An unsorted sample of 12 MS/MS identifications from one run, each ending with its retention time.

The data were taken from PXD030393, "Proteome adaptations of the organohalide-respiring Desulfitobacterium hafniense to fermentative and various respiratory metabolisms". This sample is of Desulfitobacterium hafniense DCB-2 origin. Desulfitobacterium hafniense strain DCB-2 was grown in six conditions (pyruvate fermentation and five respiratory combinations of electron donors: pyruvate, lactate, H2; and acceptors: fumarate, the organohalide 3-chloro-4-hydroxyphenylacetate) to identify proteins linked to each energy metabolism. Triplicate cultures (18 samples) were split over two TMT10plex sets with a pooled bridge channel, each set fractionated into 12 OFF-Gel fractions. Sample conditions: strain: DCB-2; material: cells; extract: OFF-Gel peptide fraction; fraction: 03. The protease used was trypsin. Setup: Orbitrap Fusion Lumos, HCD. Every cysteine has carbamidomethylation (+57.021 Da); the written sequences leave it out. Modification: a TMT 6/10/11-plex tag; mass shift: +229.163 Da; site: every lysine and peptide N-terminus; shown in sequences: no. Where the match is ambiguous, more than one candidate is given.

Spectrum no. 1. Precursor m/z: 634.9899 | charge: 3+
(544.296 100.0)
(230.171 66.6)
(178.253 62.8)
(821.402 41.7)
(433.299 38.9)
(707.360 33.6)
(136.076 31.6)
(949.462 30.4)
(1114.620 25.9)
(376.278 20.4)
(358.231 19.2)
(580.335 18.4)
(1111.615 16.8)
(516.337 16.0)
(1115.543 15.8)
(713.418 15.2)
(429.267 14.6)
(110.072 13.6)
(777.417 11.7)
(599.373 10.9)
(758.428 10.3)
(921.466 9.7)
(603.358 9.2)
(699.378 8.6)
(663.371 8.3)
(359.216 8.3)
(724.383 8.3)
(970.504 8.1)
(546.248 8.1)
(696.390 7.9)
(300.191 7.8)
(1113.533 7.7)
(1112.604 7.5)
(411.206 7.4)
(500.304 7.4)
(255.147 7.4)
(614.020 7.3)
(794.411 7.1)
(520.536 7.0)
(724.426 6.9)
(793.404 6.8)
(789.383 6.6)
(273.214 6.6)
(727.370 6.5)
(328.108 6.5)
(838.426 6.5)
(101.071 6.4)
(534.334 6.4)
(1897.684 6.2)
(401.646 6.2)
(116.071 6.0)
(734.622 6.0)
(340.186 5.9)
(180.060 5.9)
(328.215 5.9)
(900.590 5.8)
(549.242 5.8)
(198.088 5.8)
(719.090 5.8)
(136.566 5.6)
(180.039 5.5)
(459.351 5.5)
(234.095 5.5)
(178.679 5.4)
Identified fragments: 101.071 = immonium Q, 136.076 = immonium Y, 230.171 = tag ion, 358.231 = b1, 376.278 = y1, 429.267 = b2, 433.299 = y2, 516.337 = y3-CH4SO, 544.296 = b3, 580.335 = y3, 663.371 = y4-CH4SO, 707.360 = b4, 727.370 = y4, 777.417 = y5-CH4SO, 793.404 = a5, 821.402 = b5, 921.466 = a6, 949.462 = b6
Top candidate: QADYNQLNM[+15.9949]M[+15.9949]GK
Estimated confidence: 0.99
Lower-ranked matches: none close
RT: 64.4 min

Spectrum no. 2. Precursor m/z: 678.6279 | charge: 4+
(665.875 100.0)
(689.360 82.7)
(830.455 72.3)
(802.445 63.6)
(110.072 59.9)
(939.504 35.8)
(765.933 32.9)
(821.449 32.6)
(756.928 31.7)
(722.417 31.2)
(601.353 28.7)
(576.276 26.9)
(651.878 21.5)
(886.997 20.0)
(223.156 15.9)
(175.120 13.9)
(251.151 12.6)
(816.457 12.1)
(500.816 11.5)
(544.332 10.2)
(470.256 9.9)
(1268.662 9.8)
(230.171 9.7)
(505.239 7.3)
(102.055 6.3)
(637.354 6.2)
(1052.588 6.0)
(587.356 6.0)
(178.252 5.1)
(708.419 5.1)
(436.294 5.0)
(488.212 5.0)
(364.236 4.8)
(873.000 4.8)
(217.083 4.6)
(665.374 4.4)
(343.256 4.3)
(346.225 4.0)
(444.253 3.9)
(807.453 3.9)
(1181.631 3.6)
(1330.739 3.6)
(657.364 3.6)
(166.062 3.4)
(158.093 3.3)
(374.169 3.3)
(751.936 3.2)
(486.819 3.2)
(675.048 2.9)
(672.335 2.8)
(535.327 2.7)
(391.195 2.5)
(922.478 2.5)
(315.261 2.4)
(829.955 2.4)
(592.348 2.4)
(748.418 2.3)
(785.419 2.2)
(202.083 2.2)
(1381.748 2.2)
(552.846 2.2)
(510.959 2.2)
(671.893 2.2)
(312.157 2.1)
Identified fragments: 102.055 = immonium E, 110.072 = immonium H, 158.093 = y1-NH3, 175.120 = y1, 202.083 = internal-SN, 217.083 = internal-ES, 223.156 = internal-IH-CO, 230.171 = tag ion, 251.151 = internal-IH, 315.261 = a1, 343.256 = b1, 364.236 = internal-IHI, 374.169 = y3-NH3, 391.195 = y3, 436.294 = b4++, 470.256 = y8++, 488.212 = y4-NH3, 500.816 = b5++, 505.239 = y4, 535.327 = b6-H2O++, 544.332 = b6++, 576.276 = y5, 592.348 = b7-H2O++, 601.353 = b7++, 637.354 = b13+++, 657.364 = b8-NH3++, 665.875 = b8++, 672.335 = y6-NH3, 675.048 = b14+++, 689.360 = y6, 722.417 = b9++, 756.928 = b10-H2O++, 765.933 = b10++, 785.419 = y7-NH3, 802.445 = y7, 821.449 = b11-H2O++, 830.455 = b11++, 886.997 = b12++, 922.478 = y8-NH3, 939.504 = y8, 1052.588 = y9, 1181.631 = y10, 1268.662 = y11, 1330.739 = b8, 1381.748 = y12
Top candidate: IKGNESNEISEIHILANSER
Estimated confidence: 0.99
Lower-ranked matches: none close
RT: 83.1 min

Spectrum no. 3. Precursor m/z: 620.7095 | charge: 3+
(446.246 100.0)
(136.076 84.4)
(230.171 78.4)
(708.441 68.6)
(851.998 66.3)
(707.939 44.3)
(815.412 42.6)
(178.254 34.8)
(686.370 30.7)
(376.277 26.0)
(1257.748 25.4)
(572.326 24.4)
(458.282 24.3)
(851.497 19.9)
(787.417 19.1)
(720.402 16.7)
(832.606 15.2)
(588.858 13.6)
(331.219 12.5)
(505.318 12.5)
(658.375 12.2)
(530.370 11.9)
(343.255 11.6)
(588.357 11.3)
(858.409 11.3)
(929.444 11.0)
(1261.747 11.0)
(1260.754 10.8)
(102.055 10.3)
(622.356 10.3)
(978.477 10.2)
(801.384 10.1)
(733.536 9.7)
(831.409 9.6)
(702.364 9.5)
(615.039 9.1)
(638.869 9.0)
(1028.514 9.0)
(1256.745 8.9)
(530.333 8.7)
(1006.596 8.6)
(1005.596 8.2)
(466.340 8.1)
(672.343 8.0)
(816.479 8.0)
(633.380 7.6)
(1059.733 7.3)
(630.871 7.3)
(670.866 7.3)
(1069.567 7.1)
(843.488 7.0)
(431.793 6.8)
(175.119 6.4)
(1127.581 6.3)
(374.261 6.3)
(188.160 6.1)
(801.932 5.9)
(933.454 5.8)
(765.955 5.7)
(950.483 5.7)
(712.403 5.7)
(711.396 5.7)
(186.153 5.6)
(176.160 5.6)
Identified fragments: 102.055 = immonium E, 230.171 = tag ion, 331.219 = b1, 376.277 = y1, 446.246 = b2, 466.340 = y4++, 530.370 = y6++, 615.039 = precursor-NH3+++, 672.343 = b4, 707.939 = y9++, 708.441 = y9++ isotope, 733.536 = y2, 801.384 = b5, 832.606 = y3, 858.409 = b6, 929.444 = b7, 1028.514 = b8, 1059.733 = y6, 1127.581 = b9
Top candidate: TDPEEGAVVKK
Estimated confidence: 0.99
Lower-ranked matches: none close
RT: 65.8 min

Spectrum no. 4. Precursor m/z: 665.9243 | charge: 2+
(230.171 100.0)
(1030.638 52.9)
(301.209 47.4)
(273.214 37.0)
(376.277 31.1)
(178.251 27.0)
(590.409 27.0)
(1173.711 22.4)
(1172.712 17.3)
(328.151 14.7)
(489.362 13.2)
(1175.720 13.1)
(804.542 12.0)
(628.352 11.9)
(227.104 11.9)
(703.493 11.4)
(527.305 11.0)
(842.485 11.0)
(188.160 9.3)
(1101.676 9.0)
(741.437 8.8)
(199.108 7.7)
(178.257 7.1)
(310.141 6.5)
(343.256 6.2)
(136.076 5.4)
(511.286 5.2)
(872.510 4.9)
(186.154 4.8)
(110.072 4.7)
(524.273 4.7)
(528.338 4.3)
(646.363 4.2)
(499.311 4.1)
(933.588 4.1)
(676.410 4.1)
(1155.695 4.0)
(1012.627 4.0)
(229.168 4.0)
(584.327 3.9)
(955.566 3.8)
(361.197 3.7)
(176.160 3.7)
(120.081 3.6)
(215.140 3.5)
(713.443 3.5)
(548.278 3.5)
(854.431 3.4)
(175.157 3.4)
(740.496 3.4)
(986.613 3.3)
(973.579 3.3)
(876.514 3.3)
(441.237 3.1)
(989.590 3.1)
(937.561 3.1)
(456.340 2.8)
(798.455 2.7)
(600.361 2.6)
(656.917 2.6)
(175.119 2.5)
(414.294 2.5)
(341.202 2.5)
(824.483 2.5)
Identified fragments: 199.108 = internal-PE-CO, 215.140 = internal-TI, 227.104 = internal-PE, 230.171 = tag ion, 273.214 = a1, 301.209 = b1, 310.141 = internal-PET-H2O, 328.151 = internal-PET, 376.277 = y1, 441.237 = internal-PETI, 489.362 = y2, 499.311 = a3, 527.305 = b3, 590.409 = y3, 600.361 = a4, 628.352 = b4, 656.917 = precursor-H2O++, 703.493 = y4, 713.443 = a5, 741.437 = b5, 804.542 = y5, 842.485 = b6, 933.588 = y6, 937.561 = b7-H2O, 955.566 = b7, 1012.627 = y7-H2O, 1030.638 = y7
Top candidate: APETITLK
Estimated confidence: 0.99
Lower-ranked matches: none close
RT: 81.1 min

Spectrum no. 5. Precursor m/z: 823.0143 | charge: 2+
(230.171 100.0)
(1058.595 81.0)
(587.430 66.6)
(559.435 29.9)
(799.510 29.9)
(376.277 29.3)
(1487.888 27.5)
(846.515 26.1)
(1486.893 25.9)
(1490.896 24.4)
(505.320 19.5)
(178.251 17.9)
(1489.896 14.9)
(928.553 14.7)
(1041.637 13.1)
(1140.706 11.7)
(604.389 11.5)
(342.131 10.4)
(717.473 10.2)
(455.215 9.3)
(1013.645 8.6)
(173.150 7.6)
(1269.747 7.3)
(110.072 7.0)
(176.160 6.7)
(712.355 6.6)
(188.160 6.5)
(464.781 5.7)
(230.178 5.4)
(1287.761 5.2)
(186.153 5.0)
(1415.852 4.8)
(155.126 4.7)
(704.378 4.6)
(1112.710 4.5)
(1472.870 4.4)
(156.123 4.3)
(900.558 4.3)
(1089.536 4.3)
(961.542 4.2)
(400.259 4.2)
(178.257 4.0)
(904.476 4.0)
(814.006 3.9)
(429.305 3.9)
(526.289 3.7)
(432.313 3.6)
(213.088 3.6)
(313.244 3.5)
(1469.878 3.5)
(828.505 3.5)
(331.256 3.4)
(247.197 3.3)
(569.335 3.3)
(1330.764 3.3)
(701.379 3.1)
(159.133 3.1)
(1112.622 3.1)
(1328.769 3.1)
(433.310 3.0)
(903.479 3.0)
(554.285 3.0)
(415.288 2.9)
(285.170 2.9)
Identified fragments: 213.088 = internal-PD, 230.171 = tag ion, 342.131 = internal-PDE, 376.277 = y1, 455.215 = internal-PDEL, 464.781 = b4++, 505.320 = y2, 554.285 = internal-PDELV, 559.435 = a1, 587.430 = b1, 604.389 = y3, 717.473 = y4, 799.510 = b3, 814.006 = precursor-H2O++, 828.505 = y5-H2O, 846.515 = y5, 900.558 = a4, 928.553 = b4, 961.542 = y6, 1013.645 = a5, 1041.637 = b5, 1058.595 = y7, 1112.710 = a6, 1140.706 = b6, 1269.747 = b7
Top candidate: KPDELVEK
Estimated confidence: 0.99
Lower-ranked matches: none close
RT: 71.1 min

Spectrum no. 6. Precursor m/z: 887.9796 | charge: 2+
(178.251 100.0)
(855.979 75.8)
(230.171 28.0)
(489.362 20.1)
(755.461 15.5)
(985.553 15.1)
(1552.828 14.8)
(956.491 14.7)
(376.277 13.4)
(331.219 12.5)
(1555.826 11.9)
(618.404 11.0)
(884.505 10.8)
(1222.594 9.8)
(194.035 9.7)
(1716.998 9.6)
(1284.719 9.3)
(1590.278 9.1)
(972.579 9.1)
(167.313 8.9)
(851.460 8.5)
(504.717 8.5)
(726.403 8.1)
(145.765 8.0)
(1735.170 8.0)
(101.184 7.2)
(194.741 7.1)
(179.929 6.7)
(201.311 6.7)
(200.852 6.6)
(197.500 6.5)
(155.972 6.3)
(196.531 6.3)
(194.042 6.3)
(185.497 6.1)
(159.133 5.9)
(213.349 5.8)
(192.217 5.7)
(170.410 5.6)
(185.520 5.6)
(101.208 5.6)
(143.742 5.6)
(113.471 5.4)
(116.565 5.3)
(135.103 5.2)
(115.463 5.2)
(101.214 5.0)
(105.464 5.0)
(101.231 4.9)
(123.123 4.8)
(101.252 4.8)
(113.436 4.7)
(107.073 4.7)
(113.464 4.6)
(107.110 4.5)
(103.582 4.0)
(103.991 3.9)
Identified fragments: 230.171 = tag ion, 331.219 = a1, 376.277 = y1, 489.362 = y2, 618.404 = y3, 726.403 = b5-CH4SO, 755.461 = y4, 855.979 = precursor-CH4SO++, 884.505 = y5, 956.491 = b7-CH4SO, 985.553 = y6, 1222.594 = b9-CH4SO
Top candidate: EM[+15.9949]NGITEHELK
Estimated confidence: 0.99
Lower-ranked matches: none close
RT: 62.7 min

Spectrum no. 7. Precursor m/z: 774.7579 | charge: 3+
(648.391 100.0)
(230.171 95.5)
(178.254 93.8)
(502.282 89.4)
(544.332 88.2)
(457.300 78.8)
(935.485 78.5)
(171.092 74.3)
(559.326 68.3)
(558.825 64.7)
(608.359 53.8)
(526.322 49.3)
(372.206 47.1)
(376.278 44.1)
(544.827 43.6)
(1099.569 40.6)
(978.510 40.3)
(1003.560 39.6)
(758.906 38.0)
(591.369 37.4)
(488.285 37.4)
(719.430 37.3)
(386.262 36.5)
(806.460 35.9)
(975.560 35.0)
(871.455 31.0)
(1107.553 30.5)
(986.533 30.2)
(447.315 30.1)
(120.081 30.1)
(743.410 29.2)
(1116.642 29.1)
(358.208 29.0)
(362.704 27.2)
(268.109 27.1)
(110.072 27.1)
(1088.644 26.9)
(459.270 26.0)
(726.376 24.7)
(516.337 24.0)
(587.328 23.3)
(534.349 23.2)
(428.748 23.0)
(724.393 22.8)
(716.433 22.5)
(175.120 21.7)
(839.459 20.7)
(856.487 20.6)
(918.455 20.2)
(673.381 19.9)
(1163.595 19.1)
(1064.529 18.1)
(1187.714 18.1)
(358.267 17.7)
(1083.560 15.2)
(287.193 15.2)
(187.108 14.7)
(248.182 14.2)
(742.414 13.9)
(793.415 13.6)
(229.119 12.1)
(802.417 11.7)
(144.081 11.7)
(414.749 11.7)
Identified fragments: 120.081 = immonium F, 229.119 = internal-VE, 230.171 = tag ion, 358.267 = y1-H2O, 372.206 = b4++, 376.278 = y1, 428.748 = b5++, 447.315 = y2, 502.282 = b6++, 516.337 = y3-H2O, 534.349 = y3, 558.825 = b7++, 559.326 = b7++ isotope, 591.369 = y4, 608.359 = b8++, 648.391 = y5, 719.430 = y6, 726.376 = b4-NH3, 743.410 = b4, 758.906 = b11++, 793.415 = b12-H2O++, 802.417 = b12++, 806.460 = y7, 839.459 = b5-NH3, 856.487 = b5, 975.560 = a6, 978.510 = y9, 986.533 = b6-NH3, 1003.560 = b6, 1088.644 = a7, 1107.553 = y10, 1116.642 = b7
Top candidate: NRNELFLVEGDSAGGSAK
Estimated confidence: 0.99
Lower-ranked matches: none close
RT: 80.0 min

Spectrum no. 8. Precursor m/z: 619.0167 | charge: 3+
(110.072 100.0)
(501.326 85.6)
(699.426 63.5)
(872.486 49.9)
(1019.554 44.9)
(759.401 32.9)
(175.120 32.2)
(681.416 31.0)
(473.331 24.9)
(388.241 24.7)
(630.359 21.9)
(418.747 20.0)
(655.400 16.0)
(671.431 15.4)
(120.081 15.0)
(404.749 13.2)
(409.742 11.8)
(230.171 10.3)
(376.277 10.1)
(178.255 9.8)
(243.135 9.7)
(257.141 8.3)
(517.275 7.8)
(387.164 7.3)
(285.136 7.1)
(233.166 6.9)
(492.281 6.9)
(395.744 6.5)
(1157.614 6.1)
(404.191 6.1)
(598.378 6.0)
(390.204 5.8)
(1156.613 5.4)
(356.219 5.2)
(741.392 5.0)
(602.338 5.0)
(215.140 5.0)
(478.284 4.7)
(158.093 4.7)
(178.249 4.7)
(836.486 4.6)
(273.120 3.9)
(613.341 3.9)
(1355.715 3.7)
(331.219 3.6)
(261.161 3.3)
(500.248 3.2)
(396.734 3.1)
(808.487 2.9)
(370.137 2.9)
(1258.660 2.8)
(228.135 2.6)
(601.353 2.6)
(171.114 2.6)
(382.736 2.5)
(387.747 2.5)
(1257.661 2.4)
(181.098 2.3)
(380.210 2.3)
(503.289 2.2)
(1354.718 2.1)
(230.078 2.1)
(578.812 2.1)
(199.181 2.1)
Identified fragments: 110.072 = immonium H, 120.081 = immonium F, 158.093 = y1-NH3, 171.114 = internal-GI, 175.120 = y1, 215.140 = internal-IE-CO, 228.135 = internal-LN, 230.078 = internal-ND, 230.171 = tag ion, 233.166 = internal-FI-CO, 243.135 = internal-IE, 257.141 = internal-HF-CO, 261.161 = internal-FI, 273.120 = y2-NH3, 285.136 = internal-HF, 331.219 = b1, 356.219 = internal-IEL, 387.164 = y3-NH3, 388.241 = b2, 390.204 = internal-FIE, 404.191 = y3, 409.742 = b6-H2O++, 418.747 = b6++, 473.331 = a3, 492.281 = b7++, 500.248 = y4-NH3, 501.326 = b3, 503.289 = internal-FIEL, 517.275 = y4, 578.812 = y9++, 598.378 = b4, 613.341 = b9++, 630.359 = y5, 671.431 = a5, 681.416 = b5-H2O, 699.426 = b5, 741.392 = y6-H2O, 759.401 = y6, 808.487 = a6, 836.486 = b6, 872.486 = y7, 1019.554 = y8, 1156.613 = y9, 1157.614 = y9 isotope, 1257.661 = y10, 1258.660 = y10 isotope, 1354.718 = y11
Top candidate: TGIPTHFIELLNDR
Estimated confidence: 0.99
Lower-ranked matches: none close
RT: 103.3 min

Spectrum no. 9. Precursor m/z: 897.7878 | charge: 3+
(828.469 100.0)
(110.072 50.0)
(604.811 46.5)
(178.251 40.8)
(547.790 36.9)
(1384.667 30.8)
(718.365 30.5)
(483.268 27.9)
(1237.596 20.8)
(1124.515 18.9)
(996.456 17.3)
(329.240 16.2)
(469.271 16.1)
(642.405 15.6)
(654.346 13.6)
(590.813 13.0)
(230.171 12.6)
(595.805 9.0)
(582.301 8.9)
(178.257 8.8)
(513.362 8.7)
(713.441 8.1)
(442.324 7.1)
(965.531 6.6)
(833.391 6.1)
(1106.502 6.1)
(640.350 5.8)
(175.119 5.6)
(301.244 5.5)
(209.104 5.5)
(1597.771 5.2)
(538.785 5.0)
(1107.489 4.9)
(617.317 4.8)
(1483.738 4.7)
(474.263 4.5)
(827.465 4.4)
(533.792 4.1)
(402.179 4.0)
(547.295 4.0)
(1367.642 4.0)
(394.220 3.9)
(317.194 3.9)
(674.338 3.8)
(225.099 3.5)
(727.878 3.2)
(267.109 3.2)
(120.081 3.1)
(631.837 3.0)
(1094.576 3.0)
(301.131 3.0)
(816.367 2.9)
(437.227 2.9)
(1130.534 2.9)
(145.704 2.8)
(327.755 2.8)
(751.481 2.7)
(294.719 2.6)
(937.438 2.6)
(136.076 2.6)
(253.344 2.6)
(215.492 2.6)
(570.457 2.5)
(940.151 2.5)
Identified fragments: 110.072 = immonium H, 120.081 = immonium F, 136.076 = immonium Y, 175.119 = y1, 209.104 = internal-HA, 230.171 = tag ion, 267.109 = internal-HE, 301.131 = internal-YH, 301.244 = a1, 317.194 = y3, 329.240 = b1, 402.179 = internal-TYH, 437.227 = y4-NH3, 442.324 = b2, 474.263 = b7-H2O++, 483.268 = b7++, 513.362 = b3, 538.785 = b8-H2O++, 547.790 = b8++, 595.805 = b9-H2O++, 604.811 = b9++, 617.317 = y5, 642.405 = b4, 654.346 = b10++, 713.441 = b5, 718.365 = y6, 727.878 = b11++, 816.367 = y7-NH3, 828.469 = b6, 833.391 = y7, 965.531 = b7, 996.456 = y8, 1094.576 = b8, 1106.502 = y9-H2O, 1107.489 = y9-NH3, 1124.515 = y9, 1237.596 = y10, 1367.642 = y11-NH3, 1384.667 = y11, 1483.738 = y12, 1597.771 = y13
Top candidate: VIAEADHENVFLQYDTYHAAR
Estimated confidence: 0.99
Lower-ranked matches: none close
RT: 86.6 min

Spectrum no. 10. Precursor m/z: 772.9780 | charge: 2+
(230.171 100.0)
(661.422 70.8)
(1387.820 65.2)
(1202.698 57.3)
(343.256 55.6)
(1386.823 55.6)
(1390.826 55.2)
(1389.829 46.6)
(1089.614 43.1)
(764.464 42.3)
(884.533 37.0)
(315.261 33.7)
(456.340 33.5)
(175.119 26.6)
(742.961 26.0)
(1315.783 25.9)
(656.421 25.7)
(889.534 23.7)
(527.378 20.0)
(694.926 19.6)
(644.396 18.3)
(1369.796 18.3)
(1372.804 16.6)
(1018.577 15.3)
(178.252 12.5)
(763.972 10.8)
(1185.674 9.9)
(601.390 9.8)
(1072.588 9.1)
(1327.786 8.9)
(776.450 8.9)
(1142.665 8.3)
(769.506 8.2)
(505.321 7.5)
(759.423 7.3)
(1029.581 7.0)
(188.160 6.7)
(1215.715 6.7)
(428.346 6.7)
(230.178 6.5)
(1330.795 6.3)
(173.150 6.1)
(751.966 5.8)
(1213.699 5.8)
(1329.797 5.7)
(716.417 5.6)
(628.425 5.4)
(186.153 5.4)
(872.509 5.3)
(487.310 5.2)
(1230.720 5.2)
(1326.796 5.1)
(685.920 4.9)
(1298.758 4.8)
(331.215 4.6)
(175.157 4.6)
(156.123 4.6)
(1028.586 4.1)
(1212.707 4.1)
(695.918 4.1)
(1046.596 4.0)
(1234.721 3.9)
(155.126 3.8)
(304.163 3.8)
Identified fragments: 175.119 = y1, 230.171 = tag ion, 304.163 = y2, 315.261 = a1, 343.256 = b1, 428.346 = a2, 456.340 = b2, 487.310 = internal-KE, 527.378 = b3, 628.425 = a4, 644.396 = y3-NH3, 656.421 = b4, 661.422 = y3, 685.920 = b8++, 759.423 = y4-NH3, 763.972 = precursor-H2O++, 764.464 = precursor-NH3++, 769.506 = b5, 776.450 = y4, 872.509 = y5-NH3, 884.533 = b6, 889.534 = y5, 1018.577 = y6, 1072.588 = y7-NH3, 1089.614 = y7, 1185.674 = y8-NH3, 1202.698 = y8
Top candidate: LLAEIDKER
Estimated confidence: 0.99
Lower-ranked matches: none close
RT: 83.7 min

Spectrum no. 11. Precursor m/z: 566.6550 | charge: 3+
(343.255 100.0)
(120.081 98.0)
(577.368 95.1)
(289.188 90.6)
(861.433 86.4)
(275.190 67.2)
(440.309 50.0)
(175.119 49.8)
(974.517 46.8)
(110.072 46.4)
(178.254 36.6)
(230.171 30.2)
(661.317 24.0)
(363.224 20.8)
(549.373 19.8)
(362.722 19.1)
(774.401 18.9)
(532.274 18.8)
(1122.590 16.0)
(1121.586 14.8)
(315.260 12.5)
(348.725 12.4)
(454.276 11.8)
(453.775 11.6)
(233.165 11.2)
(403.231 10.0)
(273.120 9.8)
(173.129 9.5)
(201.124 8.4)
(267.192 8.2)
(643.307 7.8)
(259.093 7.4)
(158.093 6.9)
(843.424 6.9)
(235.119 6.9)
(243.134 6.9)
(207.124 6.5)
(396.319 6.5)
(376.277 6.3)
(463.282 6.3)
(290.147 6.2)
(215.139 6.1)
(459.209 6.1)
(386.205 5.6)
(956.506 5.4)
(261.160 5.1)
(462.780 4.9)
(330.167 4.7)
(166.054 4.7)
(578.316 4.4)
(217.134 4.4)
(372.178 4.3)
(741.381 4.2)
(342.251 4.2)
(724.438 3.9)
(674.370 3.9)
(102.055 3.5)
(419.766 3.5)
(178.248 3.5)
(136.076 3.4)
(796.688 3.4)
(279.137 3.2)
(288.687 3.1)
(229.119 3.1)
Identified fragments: 102.055 = immonium E, 110.072 = immonium H, 120.081 = immonium F, 158.093 = y1-NH3, 173.129 = internal-LS-CO, 175.119 = y1, 201.124 = internal-LS, 207.124 = internal-PH-CO, 215.139 = internal-LE-CO, 229.119 = internal-LD, 230.171 = tag ion, 233.165 = internal-FL-CO, 235.119 = internal-PH, 243.134 = internal-LE, 259.093 = internal-EE, 261.160 = internal-FL, 273.120 = y2-NH3, 289.188 = b3++, 290.147 = y2, 315.260 = a1, 330.167 = internal-SLE, 343.255 = b1, 362.722 = b4++, 372.178 = internal-LEE, 386.205 = y3-NH3, 403.231 = y3, 440.309 = b2, 453.775 = b6-H2O++, 454.276 = b6-H2O++ isotope, 459.209 = internal-SLEE, 462.780 = b6++, 532.274 = y4, 549.373 = a3, 577.368 = b3, 643.307 = y5-H2O, 661.317 = y5, 724.438 = b4, 774.401 = y6, 843.424 = y7-H2O, 861.433 = y7, 956.506 = y8-H2O, 974.517 = y8, 1121.586 = y9, 1122.590 = y9 isotope
Top candidate: LPHFLSLEELDR
Estimated confidence: 0.99
Lower-ranked matches: none close
RT: 103.5 min

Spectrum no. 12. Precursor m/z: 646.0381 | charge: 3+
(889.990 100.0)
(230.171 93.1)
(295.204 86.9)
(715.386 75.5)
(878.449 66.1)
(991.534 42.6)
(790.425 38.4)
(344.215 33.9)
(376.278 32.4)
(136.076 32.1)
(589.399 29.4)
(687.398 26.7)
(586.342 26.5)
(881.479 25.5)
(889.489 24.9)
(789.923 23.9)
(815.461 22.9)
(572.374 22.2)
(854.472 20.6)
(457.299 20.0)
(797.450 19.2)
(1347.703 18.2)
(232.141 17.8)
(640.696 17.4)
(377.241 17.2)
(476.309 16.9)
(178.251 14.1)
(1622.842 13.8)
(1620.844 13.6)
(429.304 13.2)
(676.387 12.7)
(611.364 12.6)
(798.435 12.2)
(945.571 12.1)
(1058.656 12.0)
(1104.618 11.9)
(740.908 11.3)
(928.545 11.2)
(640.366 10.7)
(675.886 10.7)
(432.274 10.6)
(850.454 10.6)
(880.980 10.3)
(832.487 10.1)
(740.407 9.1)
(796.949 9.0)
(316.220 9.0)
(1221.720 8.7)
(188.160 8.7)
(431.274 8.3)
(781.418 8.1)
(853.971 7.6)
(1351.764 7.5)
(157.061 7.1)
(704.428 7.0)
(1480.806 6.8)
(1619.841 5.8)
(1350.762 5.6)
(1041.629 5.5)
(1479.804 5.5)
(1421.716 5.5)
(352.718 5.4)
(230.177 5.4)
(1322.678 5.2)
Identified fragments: 136.076 = immonium Y, 230.171 = tag ion, 295.204 = y3++, 316.220 = a1, 344.215 = b1, 352.718 = y4++, 376.278 = y1, 429.304 = a2, 457.299 = b2, 572.374 = y3-NH3, 586.342 = b3, 589.399 = y3, 611.364 = y8++, 640.366 = precursor-NH3+++, 640.696 = precursor-NH3+++ isotope, 675.886 = y9++, 676.387 = y9++ isotope, 687.398 = y4-NH3, 704.428 = y4, 715.386 = b4, 740.407 = y10++, 740.908 = y10++ isotope, 796.949 = y11++, 815.461 = y5-NH3, 832.487 = y5, 850.454 = a5, 878.449 = b5, 928.545 = y6-NH3, 945.571 = y6, 991.534 = b6, 1041.629 = y7-NH3, 1058.656 = y7, 1104.618 = b7, 1221.720 = y8, 1347.703 = b9, 1350.762 = y9, 1351.764 = y9 isotope, 1479.804 = y10, 1480.806 = y10 isotope
Top candidate: NIEEYLLQDGRK
Estimated confidence: 0.99
Lower-ranked matches: none close
RT: 90.1 min